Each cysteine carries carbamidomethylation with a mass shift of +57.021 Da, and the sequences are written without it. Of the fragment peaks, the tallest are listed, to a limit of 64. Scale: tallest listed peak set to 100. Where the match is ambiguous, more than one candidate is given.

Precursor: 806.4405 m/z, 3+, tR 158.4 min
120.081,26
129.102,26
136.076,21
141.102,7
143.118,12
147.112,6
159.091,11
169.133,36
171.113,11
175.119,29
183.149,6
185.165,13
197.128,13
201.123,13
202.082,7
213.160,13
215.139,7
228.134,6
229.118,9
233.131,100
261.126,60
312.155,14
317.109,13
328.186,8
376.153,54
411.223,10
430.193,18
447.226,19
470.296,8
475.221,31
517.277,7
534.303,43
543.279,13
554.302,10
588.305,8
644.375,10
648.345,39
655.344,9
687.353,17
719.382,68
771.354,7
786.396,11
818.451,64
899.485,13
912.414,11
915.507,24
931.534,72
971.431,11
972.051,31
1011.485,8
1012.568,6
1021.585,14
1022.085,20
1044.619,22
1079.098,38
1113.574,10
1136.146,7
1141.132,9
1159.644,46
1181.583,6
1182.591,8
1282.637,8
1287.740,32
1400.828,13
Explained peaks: {"Y immonium": 136.076, "int VA-28": 143.118, "int VA": 171.113, "y1": 175.119, "int VI-28": 185.165, "b2-64": 197.128, "int IS": 201.123, "int SN": 202.082, "int VI": 213.160, "int LD": 229.118, "a2": 233.131, "b2": 261.126, "b3-64": 312.155, "int SND": 317.109, "int LDV": 328.186, "b3": 376.153, "b4-64": 411.223, "int ISND": 430.193, "a4": 447.226, "int DLLK": 470.296, "b4": 475.221, "y4-17": 517.277, "y4": 534.303, "b5": 588.305, "y11^2": 644.375, "y5": 648.345, "b12^2": 687.353, "y6": 719.382, "y7": 818.451, "y16^2": 915.507, "y8": 931.534, "y17^2": 972.051, "y18^2": 1021.585, "y18^2 isotope": 1022.085, "y9": 1044.619, "y19^2": 1079.098, "y10": 1159.644, "y11": 1287.740, "y12": 1400.828}
ID: M[Oxidation]LDVISNDLLKDILVANPYVR (prob. 99%)
Formula: C108H181N27O33S
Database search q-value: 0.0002
Neutral mass: 2416.300 Da
Stretches of unproven order: M1-L2, S6-L9, P18-V20

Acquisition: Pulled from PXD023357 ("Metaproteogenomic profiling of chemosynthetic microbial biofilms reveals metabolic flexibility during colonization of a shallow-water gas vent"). Sample details: organism: microbial mat metagenome (Epsilon- and Gammaproteobacteria); material: filamentous microbial biofilm; setting: shallow-water marine gas vent, about 3 m depth; extract: total protein, Laemmli buffer and urea, in-gel trypsin digest; method: label-free nanoLC-MS/MS, C18, Q Exactive HF, data-dependent acquisition. Proteolytic enzyme: trypsin.